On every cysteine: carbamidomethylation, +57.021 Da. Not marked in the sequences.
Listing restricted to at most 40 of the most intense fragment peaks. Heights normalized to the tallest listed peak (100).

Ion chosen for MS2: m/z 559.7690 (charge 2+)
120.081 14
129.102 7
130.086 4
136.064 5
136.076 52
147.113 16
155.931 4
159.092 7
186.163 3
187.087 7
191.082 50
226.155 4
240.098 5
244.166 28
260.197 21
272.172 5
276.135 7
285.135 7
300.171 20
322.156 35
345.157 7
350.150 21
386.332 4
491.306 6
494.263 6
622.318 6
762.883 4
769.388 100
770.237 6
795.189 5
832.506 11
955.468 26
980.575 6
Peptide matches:
- YWFQSYPK (high)
Calculated mass: 1117.5233 Da | Error: +0.1 ppm | Intensity explained: 65% | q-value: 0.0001 | Protein: 2-(3-amino-3-carboxypropyl)histidine synthase subunit 2 (LOC113496665, A0A7E5VTW6) | Protein positions: 165-172 | Species: Trichoplusia ni | Order not fixed by the main ion series: S5-Y6
Ion assignments: {"120.08": "imm F", "129.10": "y1-H2O", "130.09": "y1-NH3", "136.08": "imm Y", "147.11": "y1", "159.09": "imm W", "226.16": "y2-H2O", "244.17": "y2", "276.14": "int. FQ", "322.16": "a2", "350.15": "b2", "494.26": "y4", "622.32": "y5", "769.39": "y6", "955.47": "y7"}

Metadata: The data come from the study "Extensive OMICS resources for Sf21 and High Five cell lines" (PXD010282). The study covers Spodoptera frugiperda and Trichoplusia ni. Sample conditions: strain: High Five; material: cells; extract: tryptic peptides, high pH reversed-phase prefractionated; method: MaxQuant Andromeda peak list, HCD FTMS. Digest: trypsin. Fragment m/z values are singly charged equivalents where a charge could be assigned, and as recorded otherwise.